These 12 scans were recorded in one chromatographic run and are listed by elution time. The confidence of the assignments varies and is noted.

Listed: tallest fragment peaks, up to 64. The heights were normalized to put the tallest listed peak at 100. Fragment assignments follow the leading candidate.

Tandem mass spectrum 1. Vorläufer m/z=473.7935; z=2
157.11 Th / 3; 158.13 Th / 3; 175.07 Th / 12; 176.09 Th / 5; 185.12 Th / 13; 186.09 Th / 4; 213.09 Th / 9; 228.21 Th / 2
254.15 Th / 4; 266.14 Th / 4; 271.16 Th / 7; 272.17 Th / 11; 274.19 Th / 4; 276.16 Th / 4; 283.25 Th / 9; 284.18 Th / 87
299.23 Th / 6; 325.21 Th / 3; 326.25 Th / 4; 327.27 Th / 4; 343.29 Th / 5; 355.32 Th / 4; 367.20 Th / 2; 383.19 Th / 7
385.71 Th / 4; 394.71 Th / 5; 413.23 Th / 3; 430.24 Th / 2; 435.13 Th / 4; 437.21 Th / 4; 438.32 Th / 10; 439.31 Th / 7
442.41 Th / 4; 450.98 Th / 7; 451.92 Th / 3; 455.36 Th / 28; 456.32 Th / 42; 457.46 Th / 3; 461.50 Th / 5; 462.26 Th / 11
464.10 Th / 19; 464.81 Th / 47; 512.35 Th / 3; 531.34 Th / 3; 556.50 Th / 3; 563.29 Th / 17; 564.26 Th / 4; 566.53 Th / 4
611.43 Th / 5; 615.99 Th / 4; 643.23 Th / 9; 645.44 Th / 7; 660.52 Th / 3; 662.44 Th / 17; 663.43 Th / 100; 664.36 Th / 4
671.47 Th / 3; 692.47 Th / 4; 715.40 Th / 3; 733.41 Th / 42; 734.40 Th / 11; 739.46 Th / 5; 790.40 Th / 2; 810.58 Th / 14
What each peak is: 185.12 y1 +R(+10), 284.18 y2 +V, 512.35 y4 +ID, 611.43 y5 +V, 739.46 y6 +Q, 810.58 y7 +A, 663.43 b6, 531.34 b5-NH3, 645.44 b6-H2O, 464.81 parent-H2O++, 664.36 b6 13C
Hits:
#1 K(+8)AQVIDVR(+10): 0.99

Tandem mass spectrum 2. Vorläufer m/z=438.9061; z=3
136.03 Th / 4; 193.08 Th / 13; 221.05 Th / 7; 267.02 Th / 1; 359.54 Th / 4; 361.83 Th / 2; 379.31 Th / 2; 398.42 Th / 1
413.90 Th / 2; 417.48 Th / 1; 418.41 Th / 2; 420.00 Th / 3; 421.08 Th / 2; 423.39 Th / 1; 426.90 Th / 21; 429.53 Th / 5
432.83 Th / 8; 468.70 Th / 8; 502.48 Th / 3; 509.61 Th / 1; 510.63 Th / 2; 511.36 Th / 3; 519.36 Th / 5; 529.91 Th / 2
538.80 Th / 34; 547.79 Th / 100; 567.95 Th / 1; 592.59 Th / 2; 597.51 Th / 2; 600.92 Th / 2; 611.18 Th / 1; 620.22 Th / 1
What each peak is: 361.83 y6++, 468.70 y8++ +TL, 519.36 y9++ +T, 547.79 y10++ +G, 420.00 y11+++ +Y, 221.05 b2 +GY, 538.80 y10-H2O++, 193.08 a2, 136.03 Imm-Y
Hits:
#1 GYGTTLGNSLR(+10)R(+10): 0.90

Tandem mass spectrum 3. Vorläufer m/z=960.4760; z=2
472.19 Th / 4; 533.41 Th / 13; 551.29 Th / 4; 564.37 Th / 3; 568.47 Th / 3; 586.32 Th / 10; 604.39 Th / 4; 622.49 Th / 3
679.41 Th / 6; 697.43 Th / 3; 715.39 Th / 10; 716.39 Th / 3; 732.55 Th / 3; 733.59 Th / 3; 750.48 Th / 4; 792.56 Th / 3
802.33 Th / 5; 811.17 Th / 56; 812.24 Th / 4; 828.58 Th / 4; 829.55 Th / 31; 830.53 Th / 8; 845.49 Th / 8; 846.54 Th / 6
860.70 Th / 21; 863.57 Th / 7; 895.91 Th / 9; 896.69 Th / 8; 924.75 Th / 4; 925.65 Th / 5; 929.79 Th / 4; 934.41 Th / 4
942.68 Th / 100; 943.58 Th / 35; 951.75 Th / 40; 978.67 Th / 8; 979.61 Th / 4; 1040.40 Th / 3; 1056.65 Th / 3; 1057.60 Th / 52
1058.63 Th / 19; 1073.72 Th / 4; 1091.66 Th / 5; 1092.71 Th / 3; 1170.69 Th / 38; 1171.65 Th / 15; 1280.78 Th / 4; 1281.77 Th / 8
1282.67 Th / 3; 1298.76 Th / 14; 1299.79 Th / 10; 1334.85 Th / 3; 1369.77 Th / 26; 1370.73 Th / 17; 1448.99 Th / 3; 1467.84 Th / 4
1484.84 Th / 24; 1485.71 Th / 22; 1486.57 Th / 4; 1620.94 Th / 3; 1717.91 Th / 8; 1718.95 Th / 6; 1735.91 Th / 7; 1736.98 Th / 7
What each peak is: 586.32 y5, 715.39 y6 +E, 829.55 y7 +N, 942.68 y8 +I, 1057.60 y9 +D, 1170.69 y10 +L, 1298.76 y11 +Q, 1369.77 y12 +A, 1484.84 y13 +D, 860.70 y15++ +VK(+8), 895.91 y16++ +A, 551.29 b5, 622.49 b6 +A, 750.48 b7 +Q, 863.57 b8 +L, 978.67 b9 +D, 1091.66 b10 +I, 1334.85 b12 +NE, 1735.91 b16, 568.47 y5-H2O, 697.43 y6-H2O, 1280.78 y11-H2O, 1281.77 y11-NH3, 1467.84 y13-NH3, 533.41 b5-H2O, 604.39 b6-H2O, 732.55 b7-H2O, 733.59 b7-NH3, 845.49 b8-H2O, 1073.72 b10-H2O, 1717.91 b16-H2O, 811.17 y14++ or b15++, 951.75 parent-H2O++, 716.39 y6 13C, 830.53 y7 13C, 943.58 y8 13C, 979.61 b9 13C, 1058.63 y9 13C, 1092.71 b10 13C, 1171.65 y10 13C, 1282.67 y11-NH3 13C, 1299.79 y11 13C, 1370.73 y12 13C, 1485.71 y13 13C, 1736.98 b16 13C
Hits:
#1 EAVK(+8)DAQLDINENTADR(+10): 0.99

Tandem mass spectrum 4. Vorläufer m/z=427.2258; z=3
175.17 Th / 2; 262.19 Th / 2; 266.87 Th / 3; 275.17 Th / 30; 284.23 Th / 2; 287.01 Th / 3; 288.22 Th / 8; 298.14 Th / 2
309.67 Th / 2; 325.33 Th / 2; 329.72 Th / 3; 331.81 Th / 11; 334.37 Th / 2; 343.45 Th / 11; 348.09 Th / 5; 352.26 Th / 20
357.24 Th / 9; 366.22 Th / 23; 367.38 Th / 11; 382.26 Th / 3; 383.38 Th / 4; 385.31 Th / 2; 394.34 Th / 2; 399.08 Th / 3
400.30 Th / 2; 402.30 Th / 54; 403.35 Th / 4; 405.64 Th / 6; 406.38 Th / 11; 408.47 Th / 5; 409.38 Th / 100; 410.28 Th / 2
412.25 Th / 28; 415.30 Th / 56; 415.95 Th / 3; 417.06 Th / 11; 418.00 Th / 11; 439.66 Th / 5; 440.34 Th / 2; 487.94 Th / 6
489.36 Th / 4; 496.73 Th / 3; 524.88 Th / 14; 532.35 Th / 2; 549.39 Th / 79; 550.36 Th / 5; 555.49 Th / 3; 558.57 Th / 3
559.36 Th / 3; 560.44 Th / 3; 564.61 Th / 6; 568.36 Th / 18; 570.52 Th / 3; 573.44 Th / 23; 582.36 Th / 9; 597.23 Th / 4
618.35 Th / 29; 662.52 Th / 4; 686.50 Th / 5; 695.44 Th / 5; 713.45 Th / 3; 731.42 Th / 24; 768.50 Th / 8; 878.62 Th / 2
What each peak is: 175.17 y1 +R, 288.22 y2 +L, 402.30 y3 +N, 549.39 y4 +F, 275.17 y4++, 662.52 y5 +L, 331.81 y5++, 524.88 y8++ +KEE, 568.36 y9++ +S, 489.36 b4, 618.35 b5 +E, 309.67 b5++, 731.42 b6 +L, 366.22 b6++, 878.62 b7 +F, 385.31 y3-NH3, 532.35 y4-NH3, 357.24 b6-H2O++, 403.35 y3 13C, 550.36 y4 13C
Hits:
#1 (cam)-SSKEELFNLR: 0.75
#2 another sequence or form: 0.25

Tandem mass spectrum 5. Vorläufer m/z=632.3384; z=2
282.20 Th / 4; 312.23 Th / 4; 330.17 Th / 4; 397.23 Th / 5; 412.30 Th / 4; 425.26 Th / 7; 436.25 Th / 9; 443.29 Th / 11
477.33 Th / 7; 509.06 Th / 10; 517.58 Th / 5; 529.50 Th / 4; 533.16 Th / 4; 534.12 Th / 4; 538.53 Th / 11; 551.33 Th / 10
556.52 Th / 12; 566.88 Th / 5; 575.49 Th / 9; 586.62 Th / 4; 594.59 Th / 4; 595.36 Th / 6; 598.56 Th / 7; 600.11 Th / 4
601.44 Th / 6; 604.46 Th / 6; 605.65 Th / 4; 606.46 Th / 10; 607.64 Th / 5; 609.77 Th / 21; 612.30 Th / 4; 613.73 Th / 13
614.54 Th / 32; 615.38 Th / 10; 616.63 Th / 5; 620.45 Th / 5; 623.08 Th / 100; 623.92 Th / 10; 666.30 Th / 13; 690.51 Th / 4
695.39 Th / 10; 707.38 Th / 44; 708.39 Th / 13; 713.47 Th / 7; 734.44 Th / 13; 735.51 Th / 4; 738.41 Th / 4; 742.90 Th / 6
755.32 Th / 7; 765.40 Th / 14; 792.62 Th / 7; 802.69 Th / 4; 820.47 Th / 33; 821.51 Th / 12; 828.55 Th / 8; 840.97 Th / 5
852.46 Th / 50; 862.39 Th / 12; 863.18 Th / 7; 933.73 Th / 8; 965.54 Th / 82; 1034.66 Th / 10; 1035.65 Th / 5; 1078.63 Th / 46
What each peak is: 436.25 y3 +NFR, 551.33 y4 +D, 666.30 y5 +D, 765.40 y6 +V, 852.46 y7 +S, 965.54 y8 +I, 1078.63 y9 +L, 412.30 b3 +(cam)-KLI, 598.56 b5 +SV, 713.47 b6 +D, 828.55 b7 +D, 282.20 b2-NH3, 695.39 b6-H2O, 623.08 parent-H2O++
Hits:
#1 (cam)-KLISVDDNFR: 0.80
#2 K(cam)LISVDDNFR: 0.10
Localization is not certain.

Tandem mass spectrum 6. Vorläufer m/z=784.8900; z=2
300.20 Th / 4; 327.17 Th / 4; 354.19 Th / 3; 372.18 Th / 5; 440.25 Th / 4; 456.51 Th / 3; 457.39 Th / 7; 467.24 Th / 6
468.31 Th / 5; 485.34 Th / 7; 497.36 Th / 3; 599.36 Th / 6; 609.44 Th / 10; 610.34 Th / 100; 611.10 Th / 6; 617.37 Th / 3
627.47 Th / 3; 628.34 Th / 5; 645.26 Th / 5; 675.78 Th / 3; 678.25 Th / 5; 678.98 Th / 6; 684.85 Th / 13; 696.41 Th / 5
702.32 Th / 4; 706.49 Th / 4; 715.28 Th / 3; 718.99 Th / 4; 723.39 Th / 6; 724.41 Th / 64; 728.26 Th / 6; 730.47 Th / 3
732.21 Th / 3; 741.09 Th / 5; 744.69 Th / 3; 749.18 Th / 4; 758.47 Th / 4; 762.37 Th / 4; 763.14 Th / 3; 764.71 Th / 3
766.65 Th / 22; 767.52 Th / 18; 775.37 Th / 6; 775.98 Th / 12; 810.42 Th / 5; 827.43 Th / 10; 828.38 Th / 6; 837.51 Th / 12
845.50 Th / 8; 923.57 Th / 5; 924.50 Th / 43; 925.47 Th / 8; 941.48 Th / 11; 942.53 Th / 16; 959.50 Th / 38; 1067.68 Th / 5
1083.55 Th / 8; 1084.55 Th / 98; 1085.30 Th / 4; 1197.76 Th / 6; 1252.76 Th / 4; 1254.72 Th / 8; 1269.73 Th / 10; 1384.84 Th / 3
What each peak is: 300.20 y2 +DR(+10), 610.34 y5 +PNV, 724.41 y6 +N, 837.51 y7 +L, 924.50 y8 +S, 1084.55 y9 +C(cam), 1197.76 y10 +I, 599.36 y10++, 1254.72 y11 +G, 684.85 y12++ +N, 372.18 b4, 485.34 b5 +I, 645.26 b6 +C(cam), 845.50 b8 +SL, 959.50 b9 +N, 1269.73 b12 +PNV, 1384.84 b13 +D, 706.49 y6-H2O, 354.19 b4-H2O, 467.24 b5-H2O, 627.47 b6-H2O, 628.34 b6-NH3, 715.28 b7-NH3, 827.43 b8-H2O, 941.48 b9-H2O, 942.53 b9-NH3, 457.39 a5, 617.37 a6, 775.98 parent-H2O++, 925.47 y8 13C
Hits:
#1 LSNGIC(cam)SLNPNVDR(+10): 0.99

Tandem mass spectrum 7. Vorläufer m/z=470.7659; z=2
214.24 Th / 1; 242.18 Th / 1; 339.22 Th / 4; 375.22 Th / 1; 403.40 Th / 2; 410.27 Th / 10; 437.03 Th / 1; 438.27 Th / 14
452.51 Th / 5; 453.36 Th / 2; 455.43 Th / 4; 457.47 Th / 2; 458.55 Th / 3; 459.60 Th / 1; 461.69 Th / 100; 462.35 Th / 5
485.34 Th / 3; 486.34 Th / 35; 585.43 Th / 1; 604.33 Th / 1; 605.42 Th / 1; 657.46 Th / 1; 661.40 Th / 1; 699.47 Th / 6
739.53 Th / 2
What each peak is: none
Hits: unidentified

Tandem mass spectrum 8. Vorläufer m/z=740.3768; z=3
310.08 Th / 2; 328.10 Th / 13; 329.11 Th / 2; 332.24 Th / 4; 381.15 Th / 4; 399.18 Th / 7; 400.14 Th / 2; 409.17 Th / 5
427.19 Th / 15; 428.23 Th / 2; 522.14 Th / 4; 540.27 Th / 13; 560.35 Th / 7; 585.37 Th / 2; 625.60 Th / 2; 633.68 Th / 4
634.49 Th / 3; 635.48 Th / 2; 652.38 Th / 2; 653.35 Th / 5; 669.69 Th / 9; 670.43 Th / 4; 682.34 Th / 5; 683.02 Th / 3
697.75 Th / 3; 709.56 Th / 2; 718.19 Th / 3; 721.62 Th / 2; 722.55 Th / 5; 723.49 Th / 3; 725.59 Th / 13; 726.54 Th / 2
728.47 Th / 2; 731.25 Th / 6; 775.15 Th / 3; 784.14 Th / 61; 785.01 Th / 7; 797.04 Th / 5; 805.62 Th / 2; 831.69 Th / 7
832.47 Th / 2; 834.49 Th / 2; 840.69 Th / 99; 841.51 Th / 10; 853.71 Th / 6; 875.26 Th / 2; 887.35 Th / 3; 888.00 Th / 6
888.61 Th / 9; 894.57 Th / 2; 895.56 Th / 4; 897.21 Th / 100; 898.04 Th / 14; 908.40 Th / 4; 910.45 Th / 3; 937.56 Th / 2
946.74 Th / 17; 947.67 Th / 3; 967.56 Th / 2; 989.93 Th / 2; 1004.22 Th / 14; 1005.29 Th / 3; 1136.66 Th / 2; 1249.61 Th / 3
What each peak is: 332.24 y3 +GKK, 560.35 y5 +LD, 967.56 y8 +YED, 784.14 y13++, 840.69 y14++ +L, 897.21 y15++ +L, 946.74 y16++ +V, 1004.22 y17++ +D, 328.10 b3 +(+26)-EGD, 427.19 b4 +V, 540.27 b5 +L, 653.35 b6 +L, 725.59 y12-H2O++, 399.18 a4, 669.69 y17+++ or y11++, 428.23 b4 13C
Hits:
#1 (+26)-EGDVLLVENTRYEDLDGKK: 0.85
#2 another sequence or form: 0.15

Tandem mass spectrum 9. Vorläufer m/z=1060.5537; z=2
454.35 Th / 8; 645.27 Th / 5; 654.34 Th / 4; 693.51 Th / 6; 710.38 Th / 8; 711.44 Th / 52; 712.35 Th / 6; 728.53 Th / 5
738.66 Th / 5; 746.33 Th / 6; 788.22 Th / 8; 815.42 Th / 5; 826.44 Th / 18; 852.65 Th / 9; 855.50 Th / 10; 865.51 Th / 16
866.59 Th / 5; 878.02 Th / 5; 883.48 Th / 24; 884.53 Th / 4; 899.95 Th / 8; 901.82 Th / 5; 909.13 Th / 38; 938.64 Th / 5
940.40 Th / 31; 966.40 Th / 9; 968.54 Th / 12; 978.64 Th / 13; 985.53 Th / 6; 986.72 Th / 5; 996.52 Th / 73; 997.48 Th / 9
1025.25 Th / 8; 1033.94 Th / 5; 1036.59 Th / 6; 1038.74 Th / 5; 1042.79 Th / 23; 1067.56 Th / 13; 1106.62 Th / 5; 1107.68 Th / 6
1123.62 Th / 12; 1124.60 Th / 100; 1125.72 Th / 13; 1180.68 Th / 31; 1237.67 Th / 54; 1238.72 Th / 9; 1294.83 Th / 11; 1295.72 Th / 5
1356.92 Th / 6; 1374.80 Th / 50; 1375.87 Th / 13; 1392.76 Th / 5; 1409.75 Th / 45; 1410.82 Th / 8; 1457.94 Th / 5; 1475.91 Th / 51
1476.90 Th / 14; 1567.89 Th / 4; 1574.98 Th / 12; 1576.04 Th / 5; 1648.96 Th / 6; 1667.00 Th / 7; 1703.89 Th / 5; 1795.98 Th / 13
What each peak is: 454.35 y4, 654.34 y6 +TV, 711.44 y7 +G, 826.44 y8 +D, 940.40 y9 +N, 1124.60 y11 +AL, 1237.67 y12 +L, 1374.80 y13 +H, 1475.91 y14 +T, 738.66 y14++, 1574.98 y15 +V, 788.22 y15++, 1703.89 y16 +E, 852.65 y16++, 909.13 y17++ +L, 966.40 y18++ +D, 645.27 b6, 746.33 b7 +T, 883.48 b8 +H, 996.52 b9 +L, 1067.56 b10 +A, 1180.68 b11 +L, 1294.83 b12 +N, 1409.75 b13 +D, 1567.89 b15 +GT, 1667.00 b16 +V, 1795.98 b17 +E, 693.51 y7-H2O, 1036.59 y10-NH3, 1106.62 y11-H2O, 1107.68 y11-NH3, 1356.92 y13-H2O, 1457.94 y14-H2O, 728.53 b7-H2O, 865.51 b8-H2O, 978.64 b9-H2O, 1392.76 b13-NH3, 1648.96 b16-H2O, 855.50 a8, 968.54 a9, 712.35 y7 13C, 866.59 b8-H2O 13C, 884.53 b8 13C, 997.48 b9 13C, 1125.72 y11 13C, 1238.72 y12 13C, 1295.72 b12 13C, 1375.87 y13 13C, 1410.82 b13 13C, 1476.90 y14 13C, 1576.04 y15 13C
Hits:
#1 STDLEVTHLALNDGTVEGLK(+8): 0.99

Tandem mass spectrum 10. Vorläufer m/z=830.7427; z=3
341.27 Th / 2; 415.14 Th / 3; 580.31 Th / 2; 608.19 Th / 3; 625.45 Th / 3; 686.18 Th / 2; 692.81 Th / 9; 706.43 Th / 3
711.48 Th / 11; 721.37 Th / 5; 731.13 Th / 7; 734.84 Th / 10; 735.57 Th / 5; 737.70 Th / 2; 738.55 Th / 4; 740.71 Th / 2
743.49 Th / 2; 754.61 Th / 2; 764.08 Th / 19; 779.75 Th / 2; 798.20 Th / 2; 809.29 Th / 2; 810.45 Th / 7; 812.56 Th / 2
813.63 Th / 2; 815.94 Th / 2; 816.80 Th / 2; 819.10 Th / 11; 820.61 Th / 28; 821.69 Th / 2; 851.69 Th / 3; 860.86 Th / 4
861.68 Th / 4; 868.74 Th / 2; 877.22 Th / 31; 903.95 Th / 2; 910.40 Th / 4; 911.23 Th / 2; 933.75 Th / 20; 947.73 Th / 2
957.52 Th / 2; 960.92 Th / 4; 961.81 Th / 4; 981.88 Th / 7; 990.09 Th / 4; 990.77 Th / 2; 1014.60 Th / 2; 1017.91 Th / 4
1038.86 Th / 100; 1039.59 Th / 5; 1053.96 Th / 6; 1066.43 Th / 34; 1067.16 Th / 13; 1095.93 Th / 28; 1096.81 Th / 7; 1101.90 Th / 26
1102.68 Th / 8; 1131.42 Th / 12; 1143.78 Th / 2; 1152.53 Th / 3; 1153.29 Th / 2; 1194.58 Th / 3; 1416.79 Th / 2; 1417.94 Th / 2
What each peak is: 706.43 y14++, 764.08 y15++ +D, 820.61 y16++ +I, 877.22 y17++ +L, 933.75 y18++ +L, 990.09 y19++ +I, 1038.86 y20++ +P, 692.81 y20+++, 1095.93 y21++ +N, 1131.42 y22++ +A, 415.14 b4, 625.45 b6 +PI, 738.55 b7 +L, 608.19 b6-NH3, 721.37 b7-NH3
Hits:
#1 (cam)-GDANPILLIDEDDVQAGHAASVGR: 0.35
#2 another sequence or form: 0.65

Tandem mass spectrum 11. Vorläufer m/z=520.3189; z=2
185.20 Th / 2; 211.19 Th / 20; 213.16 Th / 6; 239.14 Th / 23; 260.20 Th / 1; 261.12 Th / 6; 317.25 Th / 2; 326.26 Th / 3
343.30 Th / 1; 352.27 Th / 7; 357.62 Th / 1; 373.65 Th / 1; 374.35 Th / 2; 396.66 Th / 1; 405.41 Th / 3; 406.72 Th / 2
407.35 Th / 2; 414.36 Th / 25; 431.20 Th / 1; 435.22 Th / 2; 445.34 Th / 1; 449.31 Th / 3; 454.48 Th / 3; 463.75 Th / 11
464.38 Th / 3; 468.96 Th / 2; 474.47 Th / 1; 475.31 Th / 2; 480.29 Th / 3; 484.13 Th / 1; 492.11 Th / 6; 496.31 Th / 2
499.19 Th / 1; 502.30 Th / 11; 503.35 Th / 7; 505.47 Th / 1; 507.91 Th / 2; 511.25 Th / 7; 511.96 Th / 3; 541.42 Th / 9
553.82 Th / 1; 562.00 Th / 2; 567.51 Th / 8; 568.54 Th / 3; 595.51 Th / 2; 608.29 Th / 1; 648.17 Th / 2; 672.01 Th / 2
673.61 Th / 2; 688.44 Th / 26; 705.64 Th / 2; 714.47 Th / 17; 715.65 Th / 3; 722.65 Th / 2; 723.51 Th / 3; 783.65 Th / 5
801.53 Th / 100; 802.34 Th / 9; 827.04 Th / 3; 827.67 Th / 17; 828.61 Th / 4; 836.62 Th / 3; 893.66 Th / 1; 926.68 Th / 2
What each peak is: none
Hits: no confident match

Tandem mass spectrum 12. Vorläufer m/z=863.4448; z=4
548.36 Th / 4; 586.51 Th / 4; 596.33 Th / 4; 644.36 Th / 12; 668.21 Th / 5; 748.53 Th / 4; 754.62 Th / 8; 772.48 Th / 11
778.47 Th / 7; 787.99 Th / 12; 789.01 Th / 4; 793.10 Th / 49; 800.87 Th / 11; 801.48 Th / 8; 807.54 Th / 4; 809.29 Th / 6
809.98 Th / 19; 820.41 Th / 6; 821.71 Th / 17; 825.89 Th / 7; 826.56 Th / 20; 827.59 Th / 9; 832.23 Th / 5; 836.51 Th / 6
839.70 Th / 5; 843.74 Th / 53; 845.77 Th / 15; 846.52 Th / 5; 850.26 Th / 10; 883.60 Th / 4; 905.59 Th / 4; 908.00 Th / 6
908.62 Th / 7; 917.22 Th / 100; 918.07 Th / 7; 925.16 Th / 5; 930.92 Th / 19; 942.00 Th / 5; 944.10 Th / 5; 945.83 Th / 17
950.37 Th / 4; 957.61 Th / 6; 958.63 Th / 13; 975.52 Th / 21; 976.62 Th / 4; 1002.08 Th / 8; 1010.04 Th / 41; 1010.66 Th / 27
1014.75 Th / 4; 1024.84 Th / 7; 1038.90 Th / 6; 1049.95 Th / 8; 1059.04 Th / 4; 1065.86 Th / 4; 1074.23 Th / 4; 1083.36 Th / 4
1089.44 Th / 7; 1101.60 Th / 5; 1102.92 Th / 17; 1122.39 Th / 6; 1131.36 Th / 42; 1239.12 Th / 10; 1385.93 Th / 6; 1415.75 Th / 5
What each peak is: 793.10 y15++, 843.74 y16++ +T, 917.22 y17++ +F, 1010.04 y18++ +W, 1074.23 y19++ +Q, 1102.92 y20++ +G, 1131.36 y21++ +G, 1239.12 y24++ +GSA, 930.92 y27+++ +SNI, 548.36 b5, 975.52 b9, 809.98 b16++, 883.60 b17++ +F, 800.87 b16-H2O++, 976.62 b9 13C
Hits:
#1 (cam)-GATC(cam)TISNIGSAGGQWFTPVINHPEVAILGIGR: 0.55
#2 another sequence or form: 0.45

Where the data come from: Source species: Staphylococcus aureus subsp. aureus str. Newman. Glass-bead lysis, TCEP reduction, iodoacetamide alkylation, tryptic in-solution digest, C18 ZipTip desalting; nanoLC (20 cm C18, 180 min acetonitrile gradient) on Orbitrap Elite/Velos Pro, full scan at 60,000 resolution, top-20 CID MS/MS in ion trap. The proteins were cleaved with trypsin. Peptides were fragmented with CID. Expect fragment mass errors of up to 0.5 m/z.